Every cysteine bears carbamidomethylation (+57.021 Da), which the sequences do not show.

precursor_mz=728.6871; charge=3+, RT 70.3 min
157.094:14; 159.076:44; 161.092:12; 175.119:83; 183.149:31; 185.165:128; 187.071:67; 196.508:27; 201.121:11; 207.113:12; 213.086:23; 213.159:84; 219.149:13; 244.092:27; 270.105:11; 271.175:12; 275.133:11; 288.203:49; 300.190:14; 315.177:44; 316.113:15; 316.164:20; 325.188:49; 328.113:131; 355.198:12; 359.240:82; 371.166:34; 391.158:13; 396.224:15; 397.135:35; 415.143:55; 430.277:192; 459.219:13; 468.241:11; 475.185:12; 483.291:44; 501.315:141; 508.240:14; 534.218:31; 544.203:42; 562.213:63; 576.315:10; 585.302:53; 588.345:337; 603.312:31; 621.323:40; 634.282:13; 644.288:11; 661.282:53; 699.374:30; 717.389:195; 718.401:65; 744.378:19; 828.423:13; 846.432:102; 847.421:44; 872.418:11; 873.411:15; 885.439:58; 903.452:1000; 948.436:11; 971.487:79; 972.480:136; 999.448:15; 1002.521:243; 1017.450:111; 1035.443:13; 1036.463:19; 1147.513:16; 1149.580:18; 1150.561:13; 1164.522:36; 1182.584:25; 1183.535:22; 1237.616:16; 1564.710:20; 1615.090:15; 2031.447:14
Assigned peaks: internal-SA (159.076); y1 (175.119); a2 (185.165); internal-GE (187.071); internal-LS (201.121); internal-PD (213.086); b2 (213.159); y2-NH3 (271.175); y2 (288.203); b3 (300.190); internal-GEE (316.113); internal-PDD (328.113); y3 (359.240); internal-PDDS (415.143); y4 (430.277); internal-FPDD (475.185); y5 (501.315); internal-PDDSF (562.213); y6 (588.345); b6-H2O (603.312); b6 (621.323); internal-PDDSFV (661.282); y7-H2O (699.374); y7 (717.389); y8-H2O (828.423); y8 (846.432); y9-H2O (885.439); y9 (903.452); b9 (948.436); y10 (1002.521); b10-H2O (1017.450); y11 (1149.580); b11-H2O (1164.522)
Candidate: VLSSSFPDDSFVGEESAAALR [high, 99%]
Calculated monoisotopic mass: 2183.0382 Da; Precursor error: +0.6 ppm; Explained intensity: 75%; From protein: 3'(2'),5'-bisphosphate nucleotidase (SMACR_04112, A0A8S8ZIN2); Organism: Sordaria macrospora; Order not fixed by the main ion series: V1-L2, S4-F6, P7-D9

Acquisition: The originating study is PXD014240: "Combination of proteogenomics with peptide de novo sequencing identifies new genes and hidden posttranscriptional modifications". Sampled organism(s): Sordaria macrospora. The sample: strain: R19027 (wild type); genotype: wild type; genome: PRJNA391581; material: mycelium; time: 7 days; medium: BMM liquid medium; method: trypsin digestion, pH 8. Digestion of the proteins employed trypsin.